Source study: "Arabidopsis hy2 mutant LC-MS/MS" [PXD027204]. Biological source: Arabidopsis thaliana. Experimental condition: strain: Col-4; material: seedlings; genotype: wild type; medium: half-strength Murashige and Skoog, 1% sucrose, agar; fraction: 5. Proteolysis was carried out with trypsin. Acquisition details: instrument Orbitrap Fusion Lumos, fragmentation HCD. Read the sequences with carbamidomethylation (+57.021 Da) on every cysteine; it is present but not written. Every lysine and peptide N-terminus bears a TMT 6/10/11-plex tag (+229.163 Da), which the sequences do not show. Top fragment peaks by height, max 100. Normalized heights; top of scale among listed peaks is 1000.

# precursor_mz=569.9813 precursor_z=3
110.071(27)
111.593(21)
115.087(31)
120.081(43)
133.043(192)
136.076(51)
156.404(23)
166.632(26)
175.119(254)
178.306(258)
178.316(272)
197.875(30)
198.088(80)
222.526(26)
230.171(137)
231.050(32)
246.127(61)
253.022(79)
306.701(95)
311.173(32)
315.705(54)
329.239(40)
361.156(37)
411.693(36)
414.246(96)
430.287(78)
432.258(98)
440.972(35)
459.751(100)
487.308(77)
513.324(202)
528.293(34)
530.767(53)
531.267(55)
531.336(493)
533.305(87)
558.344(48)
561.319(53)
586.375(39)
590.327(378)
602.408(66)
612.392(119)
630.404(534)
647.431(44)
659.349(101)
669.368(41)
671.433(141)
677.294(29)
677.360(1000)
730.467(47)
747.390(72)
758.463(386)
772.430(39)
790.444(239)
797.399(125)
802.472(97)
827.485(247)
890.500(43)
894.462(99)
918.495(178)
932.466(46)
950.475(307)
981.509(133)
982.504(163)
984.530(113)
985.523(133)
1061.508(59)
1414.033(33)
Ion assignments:
y7: 677.360
b4: 630.404
b3: 531.336
b5: 758.463
y6: 590.327
y9: 950.475
y1: 175.119
y8: 790.444
b3-H2O: 513.324
imm(C(cam)): 133.043
b6: 918.495
whole tag: 230.171
b4-H2O: 612.392
y7-H2O: 659.349
y4: 432.258
y4-H2O: 414.246
y5: 533.305
b2: 430.287
a4: 602.408
y10-NH3: 1061.508
y10-H2O²⁺ iso1: 531.267
y10-H2O²⁺: 530.767
a5: 730.467
y9-H2O: 932.466
a6: 890.500
b1: 329.239
y8-H2O: 772.430
CLS internal: 361.156
Possible sequences:
#1 VTTVQCLSGTGSLR (99%)
Precursor error: +1.9 ppm
Backbone bonds with an ion: 11 of 13
Order not fixed by the main ion series: G11-L13